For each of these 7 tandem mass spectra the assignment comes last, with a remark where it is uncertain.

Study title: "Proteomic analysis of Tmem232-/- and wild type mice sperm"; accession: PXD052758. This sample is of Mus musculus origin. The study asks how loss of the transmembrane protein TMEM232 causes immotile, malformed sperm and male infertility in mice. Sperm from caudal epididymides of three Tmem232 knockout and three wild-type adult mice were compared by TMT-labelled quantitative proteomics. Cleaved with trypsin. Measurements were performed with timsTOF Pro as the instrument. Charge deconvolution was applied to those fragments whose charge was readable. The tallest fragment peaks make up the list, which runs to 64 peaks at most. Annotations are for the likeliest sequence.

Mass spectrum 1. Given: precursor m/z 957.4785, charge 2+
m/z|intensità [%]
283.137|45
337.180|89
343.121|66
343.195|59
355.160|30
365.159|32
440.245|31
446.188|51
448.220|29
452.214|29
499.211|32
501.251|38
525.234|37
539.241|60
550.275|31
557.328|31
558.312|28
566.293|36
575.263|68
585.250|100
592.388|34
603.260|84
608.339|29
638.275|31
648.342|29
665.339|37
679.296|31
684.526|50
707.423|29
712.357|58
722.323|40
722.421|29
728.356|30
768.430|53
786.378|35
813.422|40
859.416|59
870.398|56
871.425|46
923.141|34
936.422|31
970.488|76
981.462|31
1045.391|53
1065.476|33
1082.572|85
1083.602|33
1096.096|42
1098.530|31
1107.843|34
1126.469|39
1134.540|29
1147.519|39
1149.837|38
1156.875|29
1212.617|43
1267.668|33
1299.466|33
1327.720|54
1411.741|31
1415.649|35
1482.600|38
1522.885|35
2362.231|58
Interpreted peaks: 343.195 = y3 | 603.260 = b6 | 1415.649 = b14 | 343.121 = b4-H2O | 585.250 = b6-H2O | 575.263 = a6
Shortlist:
1. ASDSLEPPAADLFTGVLPN (confidence 55%)
2. HRATAAGC[+57.0215]PMVTTRGTAR (confidence 5%)

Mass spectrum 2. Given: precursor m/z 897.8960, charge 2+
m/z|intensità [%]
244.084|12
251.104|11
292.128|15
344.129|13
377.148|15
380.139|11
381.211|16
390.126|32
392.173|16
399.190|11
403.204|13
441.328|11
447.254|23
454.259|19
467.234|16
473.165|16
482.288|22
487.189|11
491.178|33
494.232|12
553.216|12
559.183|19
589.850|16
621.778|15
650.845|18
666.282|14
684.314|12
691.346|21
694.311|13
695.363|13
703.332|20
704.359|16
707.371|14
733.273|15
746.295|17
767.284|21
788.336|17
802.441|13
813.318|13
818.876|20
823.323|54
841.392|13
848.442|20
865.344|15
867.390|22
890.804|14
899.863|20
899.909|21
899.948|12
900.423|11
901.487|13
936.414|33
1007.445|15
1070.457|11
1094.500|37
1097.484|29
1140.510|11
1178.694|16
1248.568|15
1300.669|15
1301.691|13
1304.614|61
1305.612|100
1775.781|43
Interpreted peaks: 392.173 = y3 | 823.323 = y7 | 936.414 = y8 | 1007.445 = y9 | 1304.614 = y12 | 703.332 = y13++ | 390.126 = b3 | 491.178 = b4 | 788.336 = b7 | 473.165 = b4-H2O | 841.392 = b8-H2O
Shortlist:
1. EMETPLSALGMQN[+0.9840]GC[+57.0215]R (confidence 75%)

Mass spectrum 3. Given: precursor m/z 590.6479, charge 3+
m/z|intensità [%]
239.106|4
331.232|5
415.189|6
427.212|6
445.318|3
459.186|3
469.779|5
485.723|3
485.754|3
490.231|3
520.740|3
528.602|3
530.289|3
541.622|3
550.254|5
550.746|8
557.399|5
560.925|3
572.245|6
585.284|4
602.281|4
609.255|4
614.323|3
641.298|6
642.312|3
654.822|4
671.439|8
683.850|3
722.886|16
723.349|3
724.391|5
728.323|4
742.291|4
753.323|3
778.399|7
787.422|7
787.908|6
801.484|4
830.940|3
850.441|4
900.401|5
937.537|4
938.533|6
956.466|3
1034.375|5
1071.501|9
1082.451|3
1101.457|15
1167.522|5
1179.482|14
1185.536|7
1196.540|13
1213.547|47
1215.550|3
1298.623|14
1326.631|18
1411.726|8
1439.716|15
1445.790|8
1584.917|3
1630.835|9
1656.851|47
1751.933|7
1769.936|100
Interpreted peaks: 331.232 = y3 | 557.399 = y5 | 671.439 = y6 | 937.537 = y8 | 722.886 = y12++ | 787.422 = y13++ | 1630.835 = y14 | 427.212 = b4 | 550.254 = b9++ | 1213.547 = b10 | 1326.631 = b11 | 1439.716 = b12 | 778.399 = y13-H2O++ | 1196.540 = b10-NH3 | 654.822 = b11-H2O++ | 1298.623 = a11 | 1769.936 = precursor
Shortlist:
1. [+26.0157]-LGETYKDHENIIIAK (confidence 90%)
Backbone bonds with an ion: 9 of 14 | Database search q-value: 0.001 | Source protein: Protein disulfide-isomerase (P4hb, P09103) | Taxon: Mus musculus

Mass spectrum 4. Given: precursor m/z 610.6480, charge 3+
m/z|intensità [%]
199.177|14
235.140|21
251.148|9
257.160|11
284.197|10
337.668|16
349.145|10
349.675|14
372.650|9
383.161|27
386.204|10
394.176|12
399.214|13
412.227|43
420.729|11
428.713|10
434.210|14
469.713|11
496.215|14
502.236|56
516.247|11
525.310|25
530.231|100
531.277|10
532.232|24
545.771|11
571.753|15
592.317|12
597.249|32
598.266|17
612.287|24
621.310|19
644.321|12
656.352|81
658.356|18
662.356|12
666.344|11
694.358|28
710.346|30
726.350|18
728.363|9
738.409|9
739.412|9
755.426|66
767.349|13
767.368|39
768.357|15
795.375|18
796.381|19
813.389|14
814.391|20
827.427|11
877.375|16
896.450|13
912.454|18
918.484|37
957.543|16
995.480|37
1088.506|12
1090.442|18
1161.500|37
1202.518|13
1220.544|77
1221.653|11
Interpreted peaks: 412.227 = y3 | 525.310 = y4 | 656.352 = y5 | 755.426 = y6 | 918.484 = y7 | 383.161 = b4 | 530.231 = b5 | 726.350 = b7 | 813.389 = b8 | 912.454 = b9 | 257.160 = y2-H2O | 738.409 = y6-NH3 | 795.375 = b8-H2O | 644.321 = b12-H2O++ | 502.236 = a5 | 394.176 = internal YVM
Shortlist:
1. GSTHFPVSVYVMLHQK (confidence 99%)
Backbone bonds with an ion: 9 of 15 | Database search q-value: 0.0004 | Source protein: Zona pellucida-binding protein 1 (Zpbp, Q62522) | Taxon: Mus musculus

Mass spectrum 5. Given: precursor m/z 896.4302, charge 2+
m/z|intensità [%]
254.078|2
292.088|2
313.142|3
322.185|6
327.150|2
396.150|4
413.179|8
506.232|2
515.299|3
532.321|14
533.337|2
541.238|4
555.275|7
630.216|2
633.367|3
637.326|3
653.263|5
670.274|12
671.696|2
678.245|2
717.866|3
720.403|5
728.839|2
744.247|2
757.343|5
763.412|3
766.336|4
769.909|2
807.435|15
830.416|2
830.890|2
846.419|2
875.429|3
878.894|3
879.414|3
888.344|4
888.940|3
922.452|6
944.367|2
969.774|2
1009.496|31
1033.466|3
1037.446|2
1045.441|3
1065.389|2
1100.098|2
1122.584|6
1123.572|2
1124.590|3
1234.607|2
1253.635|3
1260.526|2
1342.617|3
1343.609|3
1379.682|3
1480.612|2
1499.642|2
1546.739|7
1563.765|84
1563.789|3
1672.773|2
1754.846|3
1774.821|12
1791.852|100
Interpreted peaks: 322.185 = y2 | 532.321 = y4 | 633.367 = y5 | 720.403 = y6 | 807.435 = y7 | 922.452 = y8 | 1009.496 = y9 | 1122.584 = y10 | 1379.682 = y12 | 1563.765 = y14 | 413.179 = b4 | 541.238 = b5 | 670.274 = b6 | 1260.526 = b12 | 515.299 = y4-NH3 | 1234.607 = y11-NH3 | 1546.739 = y14-NH3 | 830.416 = y15-H2O++ | 830.890 = y15-NH3++ | 396.150 = b4-NH3 | 653.263 = b6-NH3 | 766.336 = b7-NH3 | 1791.852 = precursor | 555.275 = internal PSQEI
Shortlist:
1. NNPSQEISDSSTPIFR (confidence 99%)
Backbone bonds with an ion: 11 of 15 | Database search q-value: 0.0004 | Source protein: UDP-glucose:glycoprotein glucosyltransferase 1 (Uggt1, Q6P5E4) | Taxon: Mus musculus

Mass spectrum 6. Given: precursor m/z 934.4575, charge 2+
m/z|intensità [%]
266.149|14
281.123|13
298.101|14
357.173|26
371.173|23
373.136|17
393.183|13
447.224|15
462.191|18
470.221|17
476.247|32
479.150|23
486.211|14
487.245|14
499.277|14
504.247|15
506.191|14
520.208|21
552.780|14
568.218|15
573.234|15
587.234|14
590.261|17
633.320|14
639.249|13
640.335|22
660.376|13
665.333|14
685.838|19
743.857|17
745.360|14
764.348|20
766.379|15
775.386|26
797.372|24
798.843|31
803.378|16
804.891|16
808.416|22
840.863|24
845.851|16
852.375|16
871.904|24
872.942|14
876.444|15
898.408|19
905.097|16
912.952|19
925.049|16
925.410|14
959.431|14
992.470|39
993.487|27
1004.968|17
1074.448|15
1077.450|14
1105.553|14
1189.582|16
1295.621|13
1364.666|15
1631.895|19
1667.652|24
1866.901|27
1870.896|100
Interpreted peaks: 633.320 = y5 | 764.348 = y6 | 992.470 = y8 | 1105.553 = y9 | 357.173 = b3 | 504.247 = b4 | 876.444 = b8 | 1364.666 = b12 | 487.245 = y4-NH3 | 1189.582 = y10-NH3 | 804.891 = y14-H2O++ | 745.360 = b7-H2O | 476.247 = a4
Shortlist:
1. LQDFASTIEVMEEGK[+43.0058]K (confidence 30%)
2. LQDFASTIEVMEEGKK[+43.0058] (confidence 10%)

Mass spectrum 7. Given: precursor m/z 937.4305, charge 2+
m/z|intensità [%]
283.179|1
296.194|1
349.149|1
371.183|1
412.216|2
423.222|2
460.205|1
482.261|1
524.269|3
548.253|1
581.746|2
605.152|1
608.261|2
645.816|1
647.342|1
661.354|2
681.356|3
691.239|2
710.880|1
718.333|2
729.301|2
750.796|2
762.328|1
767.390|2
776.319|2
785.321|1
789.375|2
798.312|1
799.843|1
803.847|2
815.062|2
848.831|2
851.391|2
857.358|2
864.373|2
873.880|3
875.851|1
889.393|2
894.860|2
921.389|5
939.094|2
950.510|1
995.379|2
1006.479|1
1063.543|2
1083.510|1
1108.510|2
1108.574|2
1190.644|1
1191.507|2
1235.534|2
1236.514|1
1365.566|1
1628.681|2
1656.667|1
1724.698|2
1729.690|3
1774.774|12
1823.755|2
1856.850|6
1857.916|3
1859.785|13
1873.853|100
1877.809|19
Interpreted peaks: 423.222 = y3 | 524.269 = y4 | 803.847 = y13++ | 1774.774 = y15 | 767.390 = b7 | 1873.853 = precursor
Shortlist:
1. VPAELEQIMDSDTFEK with a sodium ion in place of a proton (+21.982 Da); the site is not settled (confidence 40%)